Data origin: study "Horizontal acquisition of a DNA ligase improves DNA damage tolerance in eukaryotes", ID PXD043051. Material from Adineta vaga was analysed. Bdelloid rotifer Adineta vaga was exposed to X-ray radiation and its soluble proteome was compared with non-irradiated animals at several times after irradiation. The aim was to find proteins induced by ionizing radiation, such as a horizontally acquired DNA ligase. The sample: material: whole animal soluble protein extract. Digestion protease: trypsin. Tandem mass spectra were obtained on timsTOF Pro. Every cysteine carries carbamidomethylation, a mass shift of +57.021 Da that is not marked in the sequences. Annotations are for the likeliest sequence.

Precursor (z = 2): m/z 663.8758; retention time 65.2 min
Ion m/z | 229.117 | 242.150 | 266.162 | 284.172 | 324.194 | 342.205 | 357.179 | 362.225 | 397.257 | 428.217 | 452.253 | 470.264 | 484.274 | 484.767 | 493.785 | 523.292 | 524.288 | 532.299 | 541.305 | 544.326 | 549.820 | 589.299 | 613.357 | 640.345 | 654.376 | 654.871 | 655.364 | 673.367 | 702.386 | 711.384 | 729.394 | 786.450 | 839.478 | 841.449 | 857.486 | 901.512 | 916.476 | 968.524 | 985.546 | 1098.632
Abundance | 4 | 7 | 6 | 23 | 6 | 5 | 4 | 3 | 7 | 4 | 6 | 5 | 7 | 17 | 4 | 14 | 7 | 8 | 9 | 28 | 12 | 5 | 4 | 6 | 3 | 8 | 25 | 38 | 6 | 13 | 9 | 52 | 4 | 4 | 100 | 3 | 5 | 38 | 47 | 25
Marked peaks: {"y2+ +HK": 284.172, "y3+ +L": 397.257, "y4+ +F": 544.326, "y5+ +E": 673.367, "y6+ +L": 786.450, "y7+ +A": 857.486, "y8+ +Q": 985.546, "y9+ +L": 1098.632, "y9++": 549.820, "b2+ +EV": 229.117, "b3+ +L": 342.205, "b4+ +Q": 470.264, "b5+ +A": 541.305, "b6+ +L": 654.376, "y2-H2O+": 266.162, "y7-H2O+": 839.478, "y8-NH3+": 968.524, "y8-H2O++": 484.274, "y8-NH3++": 484.767, "b3-H2O+": 324.194, "b4-H2O+": 452.253, "b5-H2O+": 523.292, "precursor-H2O++": 654.871, "precursor-NH3++": 655.364, "int(LQ)": 242.150}
Sequence: EVLQALEFLHK
Conf.: secure, 99%
Modified residues: none
Elemental formula: C62H99N15O17
Calculated mass: 1325.7343 Da
Backbone bonds with an ion: 8 of 10
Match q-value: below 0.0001